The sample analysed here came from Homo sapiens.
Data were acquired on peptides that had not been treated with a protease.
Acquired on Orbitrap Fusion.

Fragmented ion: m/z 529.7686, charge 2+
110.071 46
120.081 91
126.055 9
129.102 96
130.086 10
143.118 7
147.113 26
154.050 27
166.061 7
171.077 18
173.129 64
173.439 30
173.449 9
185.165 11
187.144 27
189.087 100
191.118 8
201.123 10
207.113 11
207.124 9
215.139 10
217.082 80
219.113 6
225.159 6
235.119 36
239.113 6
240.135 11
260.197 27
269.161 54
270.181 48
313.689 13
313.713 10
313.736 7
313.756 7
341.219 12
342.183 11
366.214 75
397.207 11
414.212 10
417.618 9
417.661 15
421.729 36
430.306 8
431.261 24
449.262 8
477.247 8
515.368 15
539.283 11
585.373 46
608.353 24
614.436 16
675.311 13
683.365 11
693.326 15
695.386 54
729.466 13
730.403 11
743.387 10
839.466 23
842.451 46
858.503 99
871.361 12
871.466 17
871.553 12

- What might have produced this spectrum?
  SEFSKNPHI [0.99]

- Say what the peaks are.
  110.071 Imm-H; 120.081 Imm-F; 189.087 a2; 217.082 b2; 269.161 y2; 366.214 y3; 421.729 y7++; 477.247 y8-H2O++; 608.353 y5; 675.311 b6-H2O; 693.326 b6; 695.386 y6; 842.451 y7

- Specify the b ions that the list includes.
  b2 and b6.